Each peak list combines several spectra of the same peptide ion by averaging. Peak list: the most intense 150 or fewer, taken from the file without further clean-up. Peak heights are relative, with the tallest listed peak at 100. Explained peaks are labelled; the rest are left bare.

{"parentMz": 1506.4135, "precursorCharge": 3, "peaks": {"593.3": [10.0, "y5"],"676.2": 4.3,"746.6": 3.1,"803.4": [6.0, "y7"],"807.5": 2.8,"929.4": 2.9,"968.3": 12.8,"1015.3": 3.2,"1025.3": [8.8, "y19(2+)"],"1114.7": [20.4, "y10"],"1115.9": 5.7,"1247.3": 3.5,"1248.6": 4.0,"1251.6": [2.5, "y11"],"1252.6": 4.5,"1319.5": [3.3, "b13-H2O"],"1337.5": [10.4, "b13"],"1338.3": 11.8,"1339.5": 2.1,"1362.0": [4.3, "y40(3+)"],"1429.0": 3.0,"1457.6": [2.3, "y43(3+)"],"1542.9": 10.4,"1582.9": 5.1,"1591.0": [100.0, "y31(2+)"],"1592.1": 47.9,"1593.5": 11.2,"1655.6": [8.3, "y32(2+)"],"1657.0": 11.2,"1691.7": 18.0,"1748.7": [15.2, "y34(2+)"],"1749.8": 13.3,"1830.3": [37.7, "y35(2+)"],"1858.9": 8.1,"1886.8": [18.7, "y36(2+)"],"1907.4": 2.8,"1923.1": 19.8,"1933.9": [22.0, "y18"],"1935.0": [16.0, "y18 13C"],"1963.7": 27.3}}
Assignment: FSQAGLAAIYDAEPGSNLTASGEAFDPTQLTAAHPTLPIPSYAR (very likely, 90%)
Modified residues: none
Formula: C202H306N52O66

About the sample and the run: The biological material was derived from Escherichia coli. Dissociation method: CID. Low-resolution MS/MS; allow 0.5 m/z on fragment masses.